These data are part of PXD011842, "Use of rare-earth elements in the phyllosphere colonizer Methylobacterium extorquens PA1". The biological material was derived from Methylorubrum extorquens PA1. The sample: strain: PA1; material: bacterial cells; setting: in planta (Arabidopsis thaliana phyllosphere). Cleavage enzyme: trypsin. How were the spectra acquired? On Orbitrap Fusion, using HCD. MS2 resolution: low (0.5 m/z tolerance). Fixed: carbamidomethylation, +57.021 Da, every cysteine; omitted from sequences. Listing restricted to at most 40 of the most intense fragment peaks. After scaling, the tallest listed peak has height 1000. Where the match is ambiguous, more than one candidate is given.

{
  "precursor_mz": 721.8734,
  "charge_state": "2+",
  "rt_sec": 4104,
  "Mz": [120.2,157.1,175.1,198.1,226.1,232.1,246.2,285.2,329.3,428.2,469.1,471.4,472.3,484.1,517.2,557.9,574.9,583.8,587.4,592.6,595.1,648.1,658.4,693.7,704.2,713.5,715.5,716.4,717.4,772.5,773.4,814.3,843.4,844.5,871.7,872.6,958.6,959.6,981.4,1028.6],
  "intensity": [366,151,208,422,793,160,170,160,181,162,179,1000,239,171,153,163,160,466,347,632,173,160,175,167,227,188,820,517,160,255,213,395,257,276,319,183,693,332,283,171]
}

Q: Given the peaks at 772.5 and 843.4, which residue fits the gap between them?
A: Observed 70.9, residue mass 71.0, matched to alanine (A).

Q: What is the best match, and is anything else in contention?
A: GSAISALAWDPAGAR - 0.99

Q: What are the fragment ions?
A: 157.1 y1-H2O; 246.2 y2; 329.3 b4; 471.4 y5; 472.3 y5 isotope; 557.9 y11^2+; 693.7 y14^2+; 772.5 y7; 843.4 y8